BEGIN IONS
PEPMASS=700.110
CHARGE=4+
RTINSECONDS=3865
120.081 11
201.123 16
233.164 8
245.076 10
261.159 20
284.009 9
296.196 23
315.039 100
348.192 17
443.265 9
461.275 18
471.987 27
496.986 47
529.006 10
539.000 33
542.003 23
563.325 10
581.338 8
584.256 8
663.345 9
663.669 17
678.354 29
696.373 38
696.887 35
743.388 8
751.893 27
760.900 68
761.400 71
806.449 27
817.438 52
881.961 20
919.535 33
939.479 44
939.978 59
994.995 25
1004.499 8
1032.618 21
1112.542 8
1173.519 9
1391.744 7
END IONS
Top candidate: ISIFLSMQDEIETEEIIKDIFQR (secure)
PTMs: none | Share of listed intensity explained: 67% | Cleavages seen: 14 of 22 | Protein match: 5-formyltetrahydrofolate cyclo-ligase (MTHFS, P49914) | Species: Homo sapiens | Order taken from the database: I1-S2, I3-F4, S6-Q8, T13-E14, I20-R23
Fragment matches: {"563.325": "y4", "678.354": "y5", "806.449": "y6", "919.535": "y7", "1032.618": "y8", "581.338": "y9^2+", "1391.744": "y11", "696.373": "y11^2+", "760.900": "y12^2+", "817.438": "y13^2+", "881.961": "y14^2+", "939.479": "y15^2+", "1112.542": "y18^2+", "201.123": "b2", "461.275": "b4", "751.893": "y12-H2O^2+", "994.995": "y16-NH3^2+", "296.196": "b3-H2O", "443.265": "b4-H2O", "233.164": "internal IF-CO", "245.076": "internal DE", "261.159": "internal IF", "348.192": "internal SIF", "120.081": "imm. F", "761.400": "y12^2+ M+1", "939.978": "y15^2+ M+1"}

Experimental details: Organism: Homo sapiens. Protein digestion was performed with trypsin. Fragmented using HCD.